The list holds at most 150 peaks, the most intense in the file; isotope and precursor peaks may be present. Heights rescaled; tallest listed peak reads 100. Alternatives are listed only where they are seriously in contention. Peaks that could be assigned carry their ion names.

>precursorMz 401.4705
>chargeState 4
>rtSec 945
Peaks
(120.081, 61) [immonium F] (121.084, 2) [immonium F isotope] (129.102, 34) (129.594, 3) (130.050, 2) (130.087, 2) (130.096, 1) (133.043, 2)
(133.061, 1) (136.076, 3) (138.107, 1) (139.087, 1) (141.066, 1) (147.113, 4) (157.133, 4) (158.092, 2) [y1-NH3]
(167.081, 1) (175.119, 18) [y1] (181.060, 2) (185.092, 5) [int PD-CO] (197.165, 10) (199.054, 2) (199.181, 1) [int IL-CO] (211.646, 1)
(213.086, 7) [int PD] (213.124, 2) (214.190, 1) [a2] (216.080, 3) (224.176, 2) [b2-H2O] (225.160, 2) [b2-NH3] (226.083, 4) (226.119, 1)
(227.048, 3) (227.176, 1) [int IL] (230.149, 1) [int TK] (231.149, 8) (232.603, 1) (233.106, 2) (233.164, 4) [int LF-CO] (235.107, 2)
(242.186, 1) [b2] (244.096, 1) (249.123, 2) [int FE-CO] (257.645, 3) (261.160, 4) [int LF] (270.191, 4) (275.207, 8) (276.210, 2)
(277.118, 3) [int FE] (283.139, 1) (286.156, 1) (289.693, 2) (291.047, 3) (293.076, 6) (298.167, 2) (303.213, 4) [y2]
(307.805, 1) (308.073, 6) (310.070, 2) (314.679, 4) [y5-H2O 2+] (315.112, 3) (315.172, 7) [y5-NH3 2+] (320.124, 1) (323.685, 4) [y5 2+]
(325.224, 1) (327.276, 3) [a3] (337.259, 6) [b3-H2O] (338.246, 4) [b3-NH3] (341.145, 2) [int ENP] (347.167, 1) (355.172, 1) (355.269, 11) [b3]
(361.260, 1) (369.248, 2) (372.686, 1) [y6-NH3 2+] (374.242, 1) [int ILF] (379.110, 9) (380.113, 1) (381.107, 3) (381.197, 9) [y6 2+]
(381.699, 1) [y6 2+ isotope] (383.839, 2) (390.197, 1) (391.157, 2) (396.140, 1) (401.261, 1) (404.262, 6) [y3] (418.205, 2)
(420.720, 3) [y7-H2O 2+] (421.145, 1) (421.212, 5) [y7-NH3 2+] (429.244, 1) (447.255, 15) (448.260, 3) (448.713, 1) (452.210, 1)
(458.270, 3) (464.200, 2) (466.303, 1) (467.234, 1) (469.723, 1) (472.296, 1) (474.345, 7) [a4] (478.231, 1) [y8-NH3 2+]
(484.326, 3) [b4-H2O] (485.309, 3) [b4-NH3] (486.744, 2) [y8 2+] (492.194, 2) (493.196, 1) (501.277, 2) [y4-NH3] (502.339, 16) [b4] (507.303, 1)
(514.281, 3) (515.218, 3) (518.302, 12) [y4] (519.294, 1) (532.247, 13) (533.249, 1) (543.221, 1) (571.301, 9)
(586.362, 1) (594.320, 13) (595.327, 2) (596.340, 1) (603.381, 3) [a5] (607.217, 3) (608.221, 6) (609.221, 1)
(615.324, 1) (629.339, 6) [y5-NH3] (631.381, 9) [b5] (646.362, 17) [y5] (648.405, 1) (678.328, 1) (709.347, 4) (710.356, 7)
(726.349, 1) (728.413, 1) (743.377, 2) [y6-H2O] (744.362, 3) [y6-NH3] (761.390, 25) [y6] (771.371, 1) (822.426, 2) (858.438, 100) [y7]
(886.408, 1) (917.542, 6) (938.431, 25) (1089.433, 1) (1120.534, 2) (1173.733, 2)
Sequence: KILFENPDQNTKR
Estimated probability: 0.99
Not ruled out: n/a
Mods: none
Formula: C70H115N21O22
Theoretical neutral mass: 1601.8526 Da
Error: +0.2 ppm
Matched intensity: 55%
Backbone bonds with an ion: 11 of 12
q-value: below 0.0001
From protein: 26S proteasome regulatory subunit 4 homolog (SMACR_03926, A0A8S8ZW13)
Taxon: Sordaria macrospora
Measured neutral mass: 1601.853 Da
Order taken from the database: K1-I2
Another precursor seems to contribute: C[Carbamidomethyl]M[Oxidation]AIDFGDKK [z=3] - y1 147.113, y2 275.207, b2 308.073, b3 379.110, y4 447.255, b4 492.194, y5 594.320, b5 607.217, y6 709.347

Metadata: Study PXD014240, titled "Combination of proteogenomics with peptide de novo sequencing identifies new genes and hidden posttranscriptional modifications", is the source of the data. Source organism: Sordaria macrospora. Experimental condition: strain: R19027 (wild type); genotype: wild type; genome: PRJNA391581; material: mycelium; time: 7 days; medium: BMM liquid medium; method: trypsin digestion, pH 8. Cleavage enzyme: trypsin.